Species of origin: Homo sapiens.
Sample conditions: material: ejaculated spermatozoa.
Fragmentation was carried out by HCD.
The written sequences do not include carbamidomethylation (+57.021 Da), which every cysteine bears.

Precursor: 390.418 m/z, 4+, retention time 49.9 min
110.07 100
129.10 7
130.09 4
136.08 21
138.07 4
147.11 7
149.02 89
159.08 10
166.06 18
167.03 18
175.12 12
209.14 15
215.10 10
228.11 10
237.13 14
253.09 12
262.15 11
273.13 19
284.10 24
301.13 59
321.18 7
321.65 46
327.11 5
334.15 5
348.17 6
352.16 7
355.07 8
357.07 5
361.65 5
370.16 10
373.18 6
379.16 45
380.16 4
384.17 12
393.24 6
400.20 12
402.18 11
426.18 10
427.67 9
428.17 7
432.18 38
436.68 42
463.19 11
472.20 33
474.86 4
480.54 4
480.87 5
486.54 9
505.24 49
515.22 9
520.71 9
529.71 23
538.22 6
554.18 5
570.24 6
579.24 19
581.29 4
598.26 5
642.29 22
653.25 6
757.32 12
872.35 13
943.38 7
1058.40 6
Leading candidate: TYHVDAN(+0.98)DHDQSR (high)
Share of listed intensity explained: 72% | Bond coverage: 11 of 12 | Precursor neutral mass: 1557.643 Da | Order not fixed by the main ion series: D10-Q11
Ion assignments:
m/z 110.07: imm H
m/z 136.08: imm Y
m/z 175.12: y1
m/z 209.14: internal HV-CO
m/z 215.10: internal VD
m/z 237.13: internal HV
m/z 253.09: internal DH
m/z 262.15: y2
m/z 273.13: internal YH-CO
m/z 301.13: internal YH
m/z 321.65: y5 2+
m/z 352.16: internal HVD
m/z 370.16: y6-H2O 2+
m/z 373.18: y3-NH3
m/z 379.16: y6 2+
m/z 384.17: b3-H2O
m/z 400.20: internal YHV
m/z 402.18: b3
m/z 427.67: y7-H2O 2+
m/z 428.17: y7-NH3 2+
m/z 432.18: y11 3+
m/z 436.68: y7 2+
m/z 463.19: y8-H2O 2+
m/z 472.20: y8 2+
m/z 486.54: y12 3+
m/z 505.24: y4
m/z 515.22: internal YHVD
m/z 520.71: y9-H2O 2+
m/z 529.71: y9 2+
m/z 570.24: y10-H2O 2+
m/z 579.24: y10 2+
m/z 598.26: b5-H2O
m/z 642.29: y5
m/z 757.32: y6
m/z 872.35: y7
m/z 943.38: y8